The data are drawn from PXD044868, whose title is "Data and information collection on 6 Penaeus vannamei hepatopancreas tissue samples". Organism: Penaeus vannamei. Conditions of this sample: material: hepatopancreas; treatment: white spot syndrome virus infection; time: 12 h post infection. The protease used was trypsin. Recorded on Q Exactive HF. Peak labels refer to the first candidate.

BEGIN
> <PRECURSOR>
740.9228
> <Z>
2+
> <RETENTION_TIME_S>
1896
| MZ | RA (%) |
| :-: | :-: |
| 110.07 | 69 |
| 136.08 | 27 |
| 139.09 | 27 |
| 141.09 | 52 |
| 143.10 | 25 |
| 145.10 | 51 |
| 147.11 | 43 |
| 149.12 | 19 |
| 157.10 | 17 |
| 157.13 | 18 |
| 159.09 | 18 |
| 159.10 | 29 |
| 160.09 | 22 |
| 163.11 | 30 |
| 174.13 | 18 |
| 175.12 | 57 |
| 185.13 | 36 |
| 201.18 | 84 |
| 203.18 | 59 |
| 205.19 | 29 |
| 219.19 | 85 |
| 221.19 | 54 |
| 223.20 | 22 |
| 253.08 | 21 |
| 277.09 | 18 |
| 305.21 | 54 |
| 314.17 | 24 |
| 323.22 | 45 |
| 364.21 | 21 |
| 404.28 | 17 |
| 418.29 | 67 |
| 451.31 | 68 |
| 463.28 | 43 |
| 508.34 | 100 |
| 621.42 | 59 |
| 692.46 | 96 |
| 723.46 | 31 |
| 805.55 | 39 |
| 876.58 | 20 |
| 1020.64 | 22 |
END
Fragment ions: 451.31 is y1 +K[iTRAQ8plex]; 508.34 is y2 +G; 621.42 is y3 +L; 692.46 is y4 +A; 805.55 is y5 +I; 876.58 is y6 +A; 1020.64 is y8 +GS; 185.13 is b2 +LA; 314.17 is b3 +E; 157.13 is a2
First choice: LAEM[Oxidation]GSAIALGK[iTRAQ8plex] (confidence 99%)
PTMs: oxidation on M4 and an iTRAQ 8-plex tag on K12; Chemical formula: C57[13C]7H113N16[15N]O20S; Mass error: +2.5 ppm; Share of listed intensity explained: 29%; Bonds covered: 9 of 11; Observed mass: 1479.831 Da; Order taken from the database: L1-A2, G5-S6